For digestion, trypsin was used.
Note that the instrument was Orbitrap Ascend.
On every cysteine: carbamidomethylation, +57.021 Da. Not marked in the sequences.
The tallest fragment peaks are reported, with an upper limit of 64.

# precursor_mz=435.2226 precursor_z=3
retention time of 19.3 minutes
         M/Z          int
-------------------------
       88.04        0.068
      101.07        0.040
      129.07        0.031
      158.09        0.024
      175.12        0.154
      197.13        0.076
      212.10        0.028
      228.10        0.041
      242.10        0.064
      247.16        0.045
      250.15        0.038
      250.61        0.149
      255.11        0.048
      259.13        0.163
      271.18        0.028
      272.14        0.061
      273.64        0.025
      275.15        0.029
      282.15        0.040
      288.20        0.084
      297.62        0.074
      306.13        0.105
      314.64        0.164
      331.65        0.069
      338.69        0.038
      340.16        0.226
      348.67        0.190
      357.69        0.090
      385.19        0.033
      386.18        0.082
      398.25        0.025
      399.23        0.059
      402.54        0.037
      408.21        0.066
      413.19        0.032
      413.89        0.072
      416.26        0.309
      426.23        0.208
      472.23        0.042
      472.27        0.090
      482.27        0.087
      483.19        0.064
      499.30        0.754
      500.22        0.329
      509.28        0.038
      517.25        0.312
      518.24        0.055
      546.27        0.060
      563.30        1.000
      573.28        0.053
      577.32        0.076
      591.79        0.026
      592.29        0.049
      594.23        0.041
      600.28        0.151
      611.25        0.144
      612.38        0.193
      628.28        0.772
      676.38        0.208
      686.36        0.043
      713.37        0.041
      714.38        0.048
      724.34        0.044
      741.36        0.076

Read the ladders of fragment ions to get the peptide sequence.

Precursor m/z 435.2226, charge 3+, neutral mass 1302.646 Da.

y ions in order from the C-terminus, measured from water plus a proton (19.018):
y1 175.12: +156.10 = R
y2 288.20: +113.08 = L/I
y3 416.26: +128.06 = Q
y4 563.30: +147.04 = M(+15.99)
y5 676.38: +113.08 = L/I
The last y ion falls 627.27 short of MH+, which corresponds to an unresolved gap

In the b series, reading runs from the N-terminus and begins at a proton (1.007):
b2 272.14: +271.13 = maybe D + R; order not shown
b3 386.18: +114.04 = N
b4 500.22: +114.04 = N
b5 628.28: +128.06 = Q
b6 741.36: +113.08 = L/I

Putting the steps together: [271.13 Da]NNQLM[Oxidation]QLR. This is not a full sequence. Mass does not tell L from I, so L stands for either.

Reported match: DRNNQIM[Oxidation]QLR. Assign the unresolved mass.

The gap of 271.13 is DR, calculated 271.128.
Its calculated mass is 1302.646 Da, and the precursor gives 1302.646.

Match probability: 99%
Marked peaks: 563.30 y4, 628.28 b5, 499.30 y4-CH4SO, 500.22 b4, 517.25 internal QIM[Oxidation]Q, 416.26 y3, 676.38 y5, 612.38 y5-CH4SO, 314.64 b5^2, 175.12 y1, 600.28 a5, 250.61 b4^2, 611.25 b5-NH3, 306.13 b5-NH3^2, 288.20 y2, 386.18 b3, 741.36 b6, 413.89 parent-CH4SO^3, 88.04 a1, 483.19 b4-NH3, 242.10 b4-NH3^2, 272.14 b2, 546.27 y4-NH3, 399.23 y3-NH3, 255.11 b2-NH3, 724.34 b6-NH3, 472.23 a4, 713.37 a6, 101.07 imm(Q), 282.15 y4^2, 250.15 y4-CH4SO^2, 338.69 y5^2, 385.19 internal RNN, 271.18 y2-NH3, 398.25 y3-H2O, 273.64 y4-NH3^2, 158.09 y1-NH3